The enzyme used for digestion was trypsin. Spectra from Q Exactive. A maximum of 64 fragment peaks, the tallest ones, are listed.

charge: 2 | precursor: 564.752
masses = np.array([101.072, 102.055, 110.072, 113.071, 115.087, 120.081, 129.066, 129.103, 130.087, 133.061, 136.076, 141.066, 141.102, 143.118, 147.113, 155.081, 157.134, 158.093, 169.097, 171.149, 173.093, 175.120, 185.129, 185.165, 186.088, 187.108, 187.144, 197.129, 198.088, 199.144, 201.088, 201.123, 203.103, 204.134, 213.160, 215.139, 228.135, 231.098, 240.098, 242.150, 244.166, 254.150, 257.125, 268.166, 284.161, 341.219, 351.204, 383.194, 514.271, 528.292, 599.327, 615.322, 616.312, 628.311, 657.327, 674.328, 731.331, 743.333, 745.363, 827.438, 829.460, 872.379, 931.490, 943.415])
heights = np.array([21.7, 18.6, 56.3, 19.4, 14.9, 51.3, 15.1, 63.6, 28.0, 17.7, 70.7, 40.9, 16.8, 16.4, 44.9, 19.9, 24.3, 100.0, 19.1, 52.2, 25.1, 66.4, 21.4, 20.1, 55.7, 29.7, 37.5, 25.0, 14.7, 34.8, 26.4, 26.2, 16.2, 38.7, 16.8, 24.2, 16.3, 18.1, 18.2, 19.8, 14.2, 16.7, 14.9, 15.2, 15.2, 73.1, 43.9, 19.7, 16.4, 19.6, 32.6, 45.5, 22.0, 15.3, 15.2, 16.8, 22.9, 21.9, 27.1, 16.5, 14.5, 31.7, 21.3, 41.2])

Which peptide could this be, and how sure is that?
NAAEDNYFGK [99%]

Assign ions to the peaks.
a2+: 158.093
Y immonium: 136.076
y1-H2O+: 129.103
b2+: 186.088
F immonium: 120.081
y1+: 147.113
y3+: 351.204
y8+: 943.415
y2+: 204.134
y7+: 872.379
y2-NH3+: 187.108
y1-NH3+: 130.087
y6+: 743.333
E immonium: 102.055
b3-NH3+: 240.098
y4+: 514.271
y5+: 628.311
b3+: 257.125